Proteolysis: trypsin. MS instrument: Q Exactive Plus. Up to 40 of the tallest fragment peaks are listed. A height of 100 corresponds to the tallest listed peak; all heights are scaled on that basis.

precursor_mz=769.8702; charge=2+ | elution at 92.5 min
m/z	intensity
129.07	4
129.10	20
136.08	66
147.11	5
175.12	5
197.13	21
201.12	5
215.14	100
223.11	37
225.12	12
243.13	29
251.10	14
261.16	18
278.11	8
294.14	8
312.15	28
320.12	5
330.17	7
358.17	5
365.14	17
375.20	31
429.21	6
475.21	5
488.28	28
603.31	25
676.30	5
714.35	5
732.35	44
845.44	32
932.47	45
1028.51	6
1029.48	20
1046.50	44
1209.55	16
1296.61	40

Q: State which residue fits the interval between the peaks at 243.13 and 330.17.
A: Gap 87.04: serine (S), residue mass 87.03.

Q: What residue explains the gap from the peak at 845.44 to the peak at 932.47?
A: gap=87.03; residue=serine (S); residue mass=87.03

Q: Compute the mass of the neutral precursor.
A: Using (m/z − 1.00728) × 2, the mass is 1537.726 Da.

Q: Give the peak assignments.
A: y1 (147.11) | y2 (261.16) | y3 (375.20) | y4 (488.28) | y5 (603.31) | y6 (732.35) | y7 (845.44) | y8 (932.47) | y9 (1046.50) | y11 (1296.61) | b2 (243.13) | b3 (330.17) | y1-H2O (129.10) | y3-NH3 (358.17) | y9-H2O (1028.51) | y9-NH3 (1029.48) | b2-H2O (225.12) | b3-H2O (312.15) | b4-H2O (475.21) | b6-H2O (676.30) | a2 (215.14) | int LS (201.12) | int SY-CO (223.11) | int SY (251.10) | int YN (278.11) | int SYN (365.14) | immonium Y (136.08)

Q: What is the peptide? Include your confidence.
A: ELSYNSLEDLNNK
Chance of being right: 99%

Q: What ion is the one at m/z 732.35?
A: m/z 732.35 is assigned as y6, that is, the last 6 residues (EDLNNK), charge 1+.

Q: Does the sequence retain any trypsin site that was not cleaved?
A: None present.

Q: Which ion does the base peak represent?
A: Identity of m/z 215.14: a2 - the first 2 residues (EL), charge 1+, minus CO.

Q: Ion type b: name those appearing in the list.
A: b2 and b3.